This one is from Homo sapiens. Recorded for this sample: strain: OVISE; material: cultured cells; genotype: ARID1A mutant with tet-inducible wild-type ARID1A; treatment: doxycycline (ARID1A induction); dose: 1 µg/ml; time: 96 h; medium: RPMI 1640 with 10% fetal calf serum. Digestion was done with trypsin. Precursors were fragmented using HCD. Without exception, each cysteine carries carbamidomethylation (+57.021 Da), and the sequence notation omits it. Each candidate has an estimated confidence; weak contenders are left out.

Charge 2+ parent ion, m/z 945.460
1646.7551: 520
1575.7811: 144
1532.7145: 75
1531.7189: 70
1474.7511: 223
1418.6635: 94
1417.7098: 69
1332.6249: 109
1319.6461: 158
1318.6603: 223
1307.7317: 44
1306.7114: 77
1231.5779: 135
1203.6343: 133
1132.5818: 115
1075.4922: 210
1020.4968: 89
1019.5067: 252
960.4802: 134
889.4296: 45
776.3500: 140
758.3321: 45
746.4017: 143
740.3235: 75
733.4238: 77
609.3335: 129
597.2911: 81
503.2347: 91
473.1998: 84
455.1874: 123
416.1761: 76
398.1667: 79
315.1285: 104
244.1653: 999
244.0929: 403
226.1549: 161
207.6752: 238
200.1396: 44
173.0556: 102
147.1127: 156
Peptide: DGAATGVDAICIHHLDPK [99%]
Monoisotopic mass: 1888.9101 Da; Bond coverage: 15 of 17; From protein: Mucin-16 (MUC16, Q8WXI7); Measured neutral mass: 1888.905 Da
Ion assignments:
- y1, 147.11
- y2, 244.17
- y5, 609.33
- y6, 746.40
- y8, 1019.51
- y9, 1132.58
- y10, 1203.63
- y11, 1318.66
- y12, 1417.71
- y13, 1474.75
- y14, 1575.78
- b2, 173.06
- b3, 244.09
- b4, 315.13
- b5, 416.18
- b6, 473.20
- b9, 758.33
- b14, 1418.66
- b15, 1531.72
- b16, 1646.76
- y2-H2O, 226.15
- b5-H2O, 398.17
- b6-H2O, 455.19
- b9-H2O, 740.32
- internal-HHLD, 503.23
- b15 M+1, 1532.71